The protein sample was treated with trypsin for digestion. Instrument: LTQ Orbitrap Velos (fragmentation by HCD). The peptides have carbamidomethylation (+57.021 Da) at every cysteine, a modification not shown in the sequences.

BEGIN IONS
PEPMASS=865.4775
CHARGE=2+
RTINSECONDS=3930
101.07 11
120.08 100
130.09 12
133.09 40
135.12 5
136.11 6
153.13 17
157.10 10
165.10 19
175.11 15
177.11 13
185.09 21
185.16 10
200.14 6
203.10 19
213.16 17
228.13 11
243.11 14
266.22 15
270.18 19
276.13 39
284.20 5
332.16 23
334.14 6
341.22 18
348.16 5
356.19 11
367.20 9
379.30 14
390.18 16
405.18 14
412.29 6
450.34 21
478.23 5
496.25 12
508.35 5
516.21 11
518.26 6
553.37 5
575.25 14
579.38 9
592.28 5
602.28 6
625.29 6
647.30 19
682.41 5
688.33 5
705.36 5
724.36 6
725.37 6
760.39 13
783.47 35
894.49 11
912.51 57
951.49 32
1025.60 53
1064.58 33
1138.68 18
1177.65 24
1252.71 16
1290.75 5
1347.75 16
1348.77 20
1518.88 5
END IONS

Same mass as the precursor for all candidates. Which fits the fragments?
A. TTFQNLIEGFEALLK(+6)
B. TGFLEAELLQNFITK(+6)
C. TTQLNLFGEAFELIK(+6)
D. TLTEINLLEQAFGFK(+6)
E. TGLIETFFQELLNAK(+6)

Best fit: A
b and y ion matches: 14 for A, 1 for B, 6 for C, 1 for D and 1 for E.

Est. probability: 99%
Peaks accounted for:
101.07: Imm-Q
120.08: Imm-F
135.12: y1-H2O
136.11: y1-NH3
153.13: y1
175.11: a2
185.09: b2-H2O
200.14: internal NL-CO
203.10: b2
228.13: internal NL
243.11: internal QN
266.22: y2
276.13: internal FQ
332.16: b3-H2O
334.14: internal EGF
341.22: internal NLI
348.16: internal FEA
356.19: internal QNL
379.30: y3
390.18: internal FQN
405.18: internal GFEA
450.34: y4
478.23: b4
575.25: b5-NH3
579.38: y5
592.28: b5
688.33: b6-NH3
705.36: b6
783.47: y7
912.51: y8
1025.60: y9
1138.68: y10
1252.71: y11